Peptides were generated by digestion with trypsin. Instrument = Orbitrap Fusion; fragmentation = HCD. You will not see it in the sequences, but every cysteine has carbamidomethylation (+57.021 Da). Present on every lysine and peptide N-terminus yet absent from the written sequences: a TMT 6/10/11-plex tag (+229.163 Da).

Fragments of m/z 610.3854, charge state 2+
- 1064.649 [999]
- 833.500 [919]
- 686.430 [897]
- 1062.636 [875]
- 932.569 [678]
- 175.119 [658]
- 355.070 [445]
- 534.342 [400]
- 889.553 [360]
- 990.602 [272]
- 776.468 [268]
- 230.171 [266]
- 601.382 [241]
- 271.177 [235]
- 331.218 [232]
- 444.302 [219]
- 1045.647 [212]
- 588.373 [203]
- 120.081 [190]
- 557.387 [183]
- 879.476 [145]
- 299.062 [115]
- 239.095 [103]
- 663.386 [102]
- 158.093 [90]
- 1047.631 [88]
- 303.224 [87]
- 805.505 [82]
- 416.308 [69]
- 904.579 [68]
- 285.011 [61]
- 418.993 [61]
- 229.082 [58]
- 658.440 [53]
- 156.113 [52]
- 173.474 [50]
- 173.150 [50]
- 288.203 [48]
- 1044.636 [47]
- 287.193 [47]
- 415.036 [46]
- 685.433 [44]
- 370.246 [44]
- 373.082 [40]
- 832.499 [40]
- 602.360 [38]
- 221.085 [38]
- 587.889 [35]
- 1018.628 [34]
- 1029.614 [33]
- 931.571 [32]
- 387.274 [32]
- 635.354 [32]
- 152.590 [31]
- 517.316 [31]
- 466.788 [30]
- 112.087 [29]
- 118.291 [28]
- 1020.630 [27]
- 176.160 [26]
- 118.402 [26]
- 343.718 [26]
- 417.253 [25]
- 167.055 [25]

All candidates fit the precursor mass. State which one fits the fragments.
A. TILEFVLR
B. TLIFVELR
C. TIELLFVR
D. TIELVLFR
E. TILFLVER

Answer: A (TILEFVLR). Ion types: b and y; matched: 14 for A, 11 for B, 8 for C, 8 for D and 8 for E.

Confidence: secure
What each peak is: b5 (833.500), b4 (686.430), b6 (932.569), y1 (175.119), y4 (534.342), y7 (889.553), y6 (776.468), cleaved tag (230.171), parent-H2O++ (601.382), y2-NH3 (271.177), b1 (331.218), b2 (444.302), b7 (1045.647), imm(F) (120.081), b3 (557.387), y5 (663.386), y1-NH3 (158.093), a1 (303.224), a5 (805.505), a2 (416.308), y2 (288.203), y3-NH3 (370.246), y3 (387.274), y4-NH3 (517.316), imm(R-NH3) (112.087)